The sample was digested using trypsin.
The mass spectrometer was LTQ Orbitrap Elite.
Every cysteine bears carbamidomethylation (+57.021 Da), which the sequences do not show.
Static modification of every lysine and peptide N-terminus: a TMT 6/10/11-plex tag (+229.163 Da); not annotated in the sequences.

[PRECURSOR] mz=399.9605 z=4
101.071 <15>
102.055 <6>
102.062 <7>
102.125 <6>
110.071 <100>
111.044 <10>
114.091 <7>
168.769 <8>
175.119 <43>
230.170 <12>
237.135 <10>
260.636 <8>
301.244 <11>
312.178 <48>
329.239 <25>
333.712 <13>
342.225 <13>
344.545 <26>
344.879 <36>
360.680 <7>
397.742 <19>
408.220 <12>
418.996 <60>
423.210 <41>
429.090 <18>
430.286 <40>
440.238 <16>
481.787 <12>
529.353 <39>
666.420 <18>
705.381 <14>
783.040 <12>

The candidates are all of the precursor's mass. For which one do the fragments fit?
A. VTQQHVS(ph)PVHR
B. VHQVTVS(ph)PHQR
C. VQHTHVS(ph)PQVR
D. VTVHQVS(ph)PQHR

Best fit: D
The counts of b and y ions that match are 4 for A, 4 for B, 2 for C and 9 for D.

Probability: 99%
What each peak is: 175.119 y1 | 312.178 y2 | 440.238 y3 | 329.239 b1 | 430.286 b2 | 529.353 b3 | 666.420 b4 | 333.712 b4^2 | 397.742 b5^2 | 423.210 y3-NH3 | 260.636 y4-NH3^2 | 705.381 y6-H3PO4 | 481.787 b7-H3PO4^2 | 301.244 a1 | 237.135 VH internal | 101.071 immonium Q | 110.071 immonium H | 230.170 cleaved tag